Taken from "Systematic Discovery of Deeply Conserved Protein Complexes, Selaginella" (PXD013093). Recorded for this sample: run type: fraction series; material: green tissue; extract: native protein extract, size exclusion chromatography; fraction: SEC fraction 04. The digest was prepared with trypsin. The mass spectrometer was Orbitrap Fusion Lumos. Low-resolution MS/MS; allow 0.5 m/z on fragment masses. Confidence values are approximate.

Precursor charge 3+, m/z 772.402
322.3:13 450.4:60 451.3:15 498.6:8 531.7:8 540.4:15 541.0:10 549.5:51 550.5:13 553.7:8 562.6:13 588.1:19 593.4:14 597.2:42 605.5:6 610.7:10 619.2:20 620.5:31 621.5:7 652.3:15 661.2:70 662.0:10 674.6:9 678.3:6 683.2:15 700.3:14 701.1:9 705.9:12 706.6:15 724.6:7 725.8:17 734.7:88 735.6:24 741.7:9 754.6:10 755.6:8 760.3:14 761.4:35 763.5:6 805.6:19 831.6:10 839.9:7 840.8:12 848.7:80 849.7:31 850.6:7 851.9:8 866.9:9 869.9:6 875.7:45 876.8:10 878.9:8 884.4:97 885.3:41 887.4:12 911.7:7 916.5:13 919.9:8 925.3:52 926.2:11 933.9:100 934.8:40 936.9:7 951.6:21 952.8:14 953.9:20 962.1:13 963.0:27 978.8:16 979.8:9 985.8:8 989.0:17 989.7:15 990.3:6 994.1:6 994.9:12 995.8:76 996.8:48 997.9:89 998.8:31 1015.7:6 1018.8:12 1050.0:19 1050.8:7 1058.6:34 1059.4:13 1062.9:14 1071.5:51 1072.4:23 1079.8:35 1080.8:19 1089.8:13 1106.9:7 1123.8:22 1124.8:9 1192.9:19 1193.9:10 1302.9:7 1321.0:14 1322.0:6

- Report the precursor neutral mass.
  That works out to 2314.184 Da: (m/z − 1.00728) × 3.

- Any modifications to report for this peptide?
  No modification to report.

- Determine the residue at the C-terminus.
  Arginine [R].

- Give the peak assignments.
  322.3 is y2, 450.4 is y4, 549.5 is y5, 620.5 is y6, 995.8 is y9, 498.6 is y9^2, 1123.8 is y10, 562.6 is y10^2, 619.2 is y11^2, 683.2 is y12^2, 851.9 is y15^2, 887.4 is y16^2, 936.9 is y17^2, 951.6 is b9, 1079.8 is b10, 540.4 is b10^2, 1192.9 is b11, 597.2 is b11^2, 1321.0 is b12, 661.2 is b12^2, 884.4 is b16^2, 933.9 is b17^2, 962.1 is b18^2, 997.9 is b19^2, 1071.5 is b20^2, 831.6 is y8-NH3, 1302.9 is b12-H2O, 652.3 is b12-H2O^2, 725.8 is b13-H2O^2, 531.7 is b10-H2O^2 or y5-H2O, 734.7 is y7 or b13^2, 848.7 is y8 or b15^2, 451.3 is y4 isotope, 550.5 is y5 isotope, 621.5 is y6 isotope, 952.8 is b9 isotope, 996.8 is y9 isotope, 1080.8 is b10 isotope, 1124.8 is y10 isotope, 1193.9 is b11 isotope, 1322.0 is b12 isotope

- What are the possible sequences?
  - TVQDVAHTVQLQFNNAVGAFR, 99%

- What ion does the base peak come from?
  The annotation at m/z 933.9 is b17^2, which stands for the first 17 residues (TVQDVAHTVQLQFNNAV), charge 2+.